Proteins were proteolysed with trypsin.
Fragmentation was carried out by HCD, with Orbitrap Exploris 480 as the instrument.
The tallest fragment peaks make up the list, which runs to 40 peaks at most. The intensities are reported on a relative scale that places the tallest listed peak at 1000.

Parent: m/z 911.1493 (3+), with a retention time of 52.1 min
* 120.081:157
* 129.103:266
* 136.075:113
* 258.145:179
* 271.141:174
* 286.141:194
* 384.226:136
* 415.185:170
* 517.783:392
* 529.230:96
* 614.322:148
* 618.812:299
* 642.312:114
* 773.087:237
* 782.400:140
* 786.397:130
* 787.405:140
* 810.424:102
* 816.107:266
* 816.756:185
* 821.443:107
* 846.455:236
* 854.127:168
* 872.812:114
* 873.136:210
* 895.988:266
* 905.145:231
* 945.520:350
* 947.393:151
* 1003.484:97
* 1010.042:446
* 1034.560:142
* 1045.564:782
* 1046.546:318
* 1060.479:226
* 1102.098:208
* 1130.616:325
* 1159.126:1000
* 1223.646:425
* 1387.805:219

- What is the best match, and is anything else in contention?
  N(deam)GLEGGLAEVVKVLDSDGRPTPFFGR (prob. 0.98)

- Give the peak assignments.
  m/z 821.443: y7
m/z 1034.560: y9
m/z 517.783: y9 2+
m/z 618.812: y11 2+
m/z 782.400: y14 2+
m/z 846.455: y15 2+
m/z 895.988: y16 2+
m/z 945.520: y17 2+
m/z 1010.042: y18 2+
m/z 1045.564: y19 2+
m/z 1102.098: y20 2+
m/z 1130.616: y21 2+
m/z 1159.126: y22 2+
m/z 1223.646: y23 2+
m/z 286.141: b3
m/z 415.185: b4
m/z 529.230: b6
m/z 642.312: b7
m/z 1046.546: b21-NH3 2+
m/z 258.145: a3
m/z 614.322: a7
m/z 905.145: precursor-H2O 3+
m/z 120.081: imm F

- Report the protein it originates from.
  cytochrome-c3 hydrogenase (hysB, Q72AS4, Nitratidesulfovibrio vulgaris), residues 214 to 239.

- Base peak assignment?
  That peak, m/z 1159.126, is y22 2+: the last 22 residues (GGLAEVVKVLDSDGRPTPFFGR), charge 2+.

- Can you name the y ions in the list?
  y7, y9, y11, y14, y15, y16, y17, y18, y19, y20, y21, y22 and y23.